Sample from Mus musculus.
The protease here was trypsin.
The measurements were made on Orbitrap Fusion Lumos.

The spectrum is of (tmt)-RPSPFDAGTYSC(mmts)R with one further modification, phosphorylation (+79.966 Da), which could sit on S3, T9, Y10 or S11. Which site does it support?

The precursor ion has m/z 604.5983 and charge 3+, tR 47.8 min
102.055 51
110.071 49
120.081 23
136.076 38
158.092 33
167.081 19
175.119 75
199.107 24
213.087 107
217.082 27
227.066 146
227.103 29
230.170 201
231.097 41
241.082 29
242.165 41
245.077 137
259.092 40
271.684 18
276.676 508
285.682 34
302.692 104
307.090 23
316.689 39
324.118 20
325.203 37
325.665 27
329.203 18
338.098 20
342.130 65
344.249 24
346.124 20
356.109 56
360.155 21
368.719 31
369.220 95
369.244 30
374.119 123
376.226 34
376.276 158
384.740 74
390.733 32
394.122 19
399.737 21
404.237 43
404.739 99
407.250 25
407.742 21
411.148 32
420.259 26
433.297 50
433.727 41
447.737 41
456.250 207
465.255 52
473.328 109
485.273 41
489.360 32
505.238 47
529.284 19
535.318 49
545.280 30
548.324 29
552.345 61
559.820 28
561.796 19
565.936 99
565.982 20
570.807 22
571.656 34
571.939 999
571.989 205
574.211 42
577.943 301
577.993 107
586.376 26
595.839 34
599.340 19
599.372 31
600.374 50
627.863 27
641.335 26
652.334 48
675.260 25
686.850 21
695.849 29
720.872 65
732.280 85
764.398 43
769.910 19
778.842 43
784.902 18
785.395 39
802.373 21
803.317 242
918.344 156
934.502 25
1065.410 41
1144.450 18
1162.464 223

The site of modification is S3; the peptide is (tmt)-RPS(ph)PFDAGTYSC(mmts)R. Placement on S3 fits y7 at 803.317, y8 at 918.344 and y10 at 1162.464; placement on T9 does not. y7 at 803.317, y8 at 918.344 and y10 at 1162.464: consistent with S3, not with Y10. y7 at 803.317, y8 at 918.344 and y10 at 1162.464 can be matched with the modification on S3, but not with it on S11.

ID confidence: 99%
Peak labels: 175.12 -> y1, 324.12 -> y2, 411.15 -> y3, 574.21 -> y4, 675.26 -> y5, 732.28 -> y6, 803.32 -> y7, 918.34 -> y8, 1065.41 -> y9, 1162.46 -> y10, 242.17 -> b2^2, 325.67 -> b3^2, 505.24 -> b6^2, 158.09 -> y1-17, 307.09 -> y2-17, 394.12 -> y3-17, 1144.45 -> y10-18, 552.35 -> b3-98, 276.68 -> b3-98^2, 325.20 -> b4-98^2, 456.25 -> b6-98^2, 570.81 -> b9-98^2, 652.33 -> b10-98^2, 695.85 -> b11-98^2, 571.94 -> p-98^3, 360.16 -> internal PFD, 120.08 -> imm(F), 136.08 -> imm(Y), 230.17 -> tag ion